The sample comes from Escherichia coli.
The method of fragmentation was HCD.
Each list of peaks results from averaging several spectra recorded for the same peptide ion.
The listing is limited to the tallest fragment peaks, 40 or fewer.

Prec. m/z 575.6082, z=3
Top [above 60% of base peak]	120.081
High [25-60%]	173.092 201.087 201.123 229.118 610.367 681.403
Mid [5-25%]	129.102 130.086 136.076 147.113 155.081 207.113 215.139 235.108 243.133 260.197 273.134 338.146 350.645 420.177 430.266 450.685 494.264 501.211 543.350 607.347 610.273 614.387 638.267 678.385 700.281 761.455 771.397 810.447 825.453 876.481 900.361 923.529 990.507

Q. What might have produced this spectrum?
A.
#1 AEHYHFDFALSM(+15.99)IK	99%

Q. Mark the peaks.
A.
immonium F	120.081
y_1-H2O	129.102
y_1-NH3	130.086
immonium Y	136.076
y_1	147.113
a_2	173.092
b_2	201.087
int LS	201.123
y_2	260.197
b_3	338.146
y_4-CH4SO	430.266
b_7²⁺	450.685
y_4	494.264
b_4	501.211
y_5-CH4SO	543.350
y_5	607.347
a_5	610.273
y_6-CH4SO	614.387
b_5	638.267
y_6	678.385
y_7-CH4SO	761.455
y_7	825.453
y_8-CH4SO	876.481
b_7	900.361

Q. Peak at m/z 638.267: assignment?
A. m/z 638.267 is assigned as b_5, that is, the first 5 residues (AEHYH), charge 1+.

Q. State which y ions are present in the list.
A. y1, y2, y4, y5, y6 and y7.